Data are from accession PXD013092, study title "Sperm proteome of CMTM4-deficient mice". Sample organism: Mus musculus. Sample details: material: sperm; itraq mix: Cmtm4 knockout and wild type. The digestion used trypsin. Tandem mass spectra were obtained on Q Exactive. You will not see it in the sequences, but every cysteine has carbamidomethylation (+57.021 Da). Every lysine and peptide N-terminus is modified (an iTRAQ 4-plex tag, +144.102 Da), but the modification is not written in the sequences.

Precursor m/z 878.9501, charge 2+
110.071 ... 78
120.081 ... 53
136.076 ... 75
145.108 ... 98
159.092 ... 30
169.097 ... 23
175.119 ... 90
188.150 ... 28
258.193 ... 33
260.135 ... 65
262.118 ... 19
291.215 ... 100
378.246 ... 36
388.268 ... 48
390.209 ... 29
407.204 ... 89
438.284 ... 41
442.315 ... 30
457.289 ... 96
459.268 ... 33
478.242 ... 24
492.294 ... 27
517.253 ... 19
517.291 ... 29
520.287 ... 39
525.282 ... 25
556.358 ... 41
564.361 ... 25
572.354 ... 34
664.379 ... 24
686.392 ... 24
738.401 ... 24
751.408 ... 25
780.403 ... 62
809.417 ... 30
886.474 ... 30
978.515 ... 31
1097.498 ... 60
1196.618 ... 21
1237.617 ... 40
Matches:
- DFIYEQVSQLTNR (90%)
Share of listed intensity explained: 35%; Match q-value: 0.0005; Source protein: Coiled-coil domain-containing protein 146 (Ccdc146, E9Q9F7); Residues: 797-809; Species: Mus musculus; Observed mass: 1755.886 Da; Order not shown by the fragments: Y4-L10, T11-N12
Peak labels:
| m/z | ion |
|---|---|
| 145.11 | intact tag |
| 175.12 | y(1) |
| 407.20 | b(2) |
| 136.08 | immonium Y |
| 260.14 | b(1) |
| 120.08 | immonium F |
| 1237.62 | y(10) |
| 520.29 | b(3) |
| 390.21 | y(3) |
| 492.29 | a(3) |